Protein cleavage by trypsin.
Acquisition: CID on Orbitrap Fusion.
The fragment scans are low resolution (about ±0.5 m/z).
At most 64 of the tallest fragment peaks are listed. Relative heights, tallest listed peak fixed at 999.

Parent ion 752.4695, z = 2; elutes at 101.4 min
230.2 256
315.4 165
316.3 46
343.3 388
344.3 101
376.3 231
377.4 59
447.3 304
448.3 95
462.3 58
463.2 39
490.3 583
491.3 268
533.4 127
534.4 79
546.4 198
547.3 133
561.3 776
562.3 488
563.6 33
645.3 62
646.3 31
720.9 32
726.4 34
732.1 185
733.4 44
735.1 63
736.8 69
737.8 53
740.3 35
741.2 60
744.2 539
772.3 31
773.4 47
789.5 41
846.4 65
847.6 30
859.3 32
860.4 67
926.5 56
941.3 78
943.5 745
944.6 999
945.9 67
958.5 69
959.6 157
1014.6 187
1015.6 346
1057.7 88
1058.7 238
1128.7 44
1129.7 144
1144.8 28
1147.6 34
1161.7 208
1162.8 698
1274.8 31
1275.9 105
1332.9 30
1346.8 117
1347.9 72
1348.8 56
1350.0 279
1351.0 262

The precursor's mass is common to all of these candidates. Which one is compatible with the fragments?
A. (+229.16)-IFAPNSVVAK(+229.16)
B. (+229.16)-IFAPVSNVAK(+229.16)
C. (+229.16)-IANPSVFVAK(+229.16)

Choice A ((+229.16)-IFAPNSVVAK(+229.16)). Matched b and y fragment ions: 17 for A, 13 for B and 8 for C.

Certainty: 0.99
Peak assignments: 315.4 a1 | 343.3 b1 | 376.3 y1 | 377.4 y1 M+1 | 447.3 y2 | 448.3 y2 M+1 | 462.3 a2 | 490.3 b2 | 533.4 a3 | 546.4 y3 | 561.3 b3 | 645.3 y4 | 646.3 y4 M+1 | 846.4 y6 | 847.6 y6 M+1 | 859.3 b6 | 926.5 y7-NH3 | 943.5 y7 | 958.5 b7 | 1014.6 y8 | 1057.7 b8 | 1128.7 b9 | 1144.8 y9-NH3 | 1161.7 y9